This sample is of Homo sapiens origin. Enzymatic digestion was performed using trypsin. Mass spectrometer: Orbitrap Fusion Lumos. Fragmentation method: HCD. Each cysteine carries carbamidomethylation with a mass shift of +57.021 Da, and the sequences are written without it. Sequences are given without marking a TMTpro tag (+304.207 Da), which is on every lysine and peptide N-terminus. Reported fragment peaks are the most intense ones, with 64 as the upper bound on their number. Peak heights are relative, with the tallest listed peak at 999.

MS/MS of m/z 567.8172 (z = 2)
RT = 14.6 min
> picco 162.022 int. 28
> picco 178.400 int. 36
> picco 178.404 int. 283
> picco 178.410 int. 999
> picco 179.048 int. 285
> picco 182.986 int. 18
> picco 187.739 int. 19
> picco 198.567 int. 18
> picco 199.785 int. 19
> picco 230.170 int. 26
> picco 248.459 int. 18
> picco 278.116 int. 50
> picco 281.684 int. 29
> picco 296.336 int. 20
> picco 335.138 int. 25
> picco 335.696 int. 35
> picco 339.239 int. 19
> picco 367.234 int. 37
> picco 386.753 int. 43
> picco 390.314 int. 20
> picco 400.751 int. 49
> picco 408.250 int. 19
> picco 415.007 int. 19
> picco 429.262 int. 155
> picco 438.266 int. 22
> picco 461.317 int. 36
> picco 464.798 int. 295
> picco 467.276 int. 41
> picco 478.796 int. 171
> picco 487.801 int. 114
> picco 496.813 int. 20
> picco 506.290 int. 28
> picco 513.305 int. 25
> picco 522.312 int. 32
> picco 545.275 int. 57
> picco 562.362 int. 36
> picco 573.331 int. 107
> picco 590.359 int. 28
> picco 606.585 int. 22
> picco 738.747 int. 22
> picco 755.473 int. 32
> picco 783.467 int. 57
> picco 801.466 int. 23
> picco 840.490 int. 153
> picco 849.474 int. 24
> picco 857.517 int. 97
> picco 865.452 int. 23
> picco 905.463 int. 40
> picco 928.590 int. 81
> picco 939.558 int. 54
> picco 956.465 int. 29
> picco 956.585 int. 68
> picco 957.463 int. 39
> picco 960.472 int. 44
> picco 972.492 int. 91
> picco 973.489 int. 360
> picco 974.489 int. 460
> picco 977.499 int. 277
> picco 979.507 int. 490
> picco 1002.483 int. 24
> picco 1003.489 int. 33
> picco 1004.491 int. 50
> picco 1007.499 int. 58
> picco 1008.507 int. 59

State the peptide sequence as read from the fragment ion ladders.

Given a precursor m/z of 567.8172 and a charge of 2+, the neutral mass equals 1133.620 Da.

y series (read from the C-terminus; start 19.018, water plus a proton):
y1 179.048: +160.030 = C(+57.02)
y2 278.116: +99.068 = V
y3 335.138: +57.022 = G
y5 545.275: +210.137 = maybe L/I + P; order not shown
Last y ion to MH+: 589.35 = maybe E + R, or V + W, after taking off the terminal +304.21; order not shown

The b-ion series, read from the N-terminus, with a start of 1.007 (one proton):
b1 461.317: +460.310 = R with the terminal +304.21
b2 590.359: +129.042 = E
b(n) 857.517: +267.158 = an unresolved gap
b(n) 956.585: +99.068 = V
Going from the last b ion to the whole peptide (MH+ minus water): 160.03 = C(+57.02)

Reading, N- to C-terminus: RE[gap 210.137]GVC (unresolved stretches are given as masses).

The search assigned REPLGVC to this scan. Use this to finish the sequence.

PL weighs 210.137, for the gap of 210.137.
Calculated mass 1133.619 Da; observed 1133.620 Da.

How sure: probable
Fragment ions: y1 at 179.05, b6(2+) at 478.80, b5(2+) at 429.26, b5-NH3 at 840.49, b2-NH3 at 573.33, b5 at 857.52, a6 at 928.59, b6 at 956.59, y5 at 545.28, b4-NH3 at 783.47, b6-NH3 at 939.56, y2 at 278.12, b4(2+) at 400.75, internal PLGV at 367.23, a2 at 562.36, b1 at 461.32, b2 at 590.36, y3 at 335.14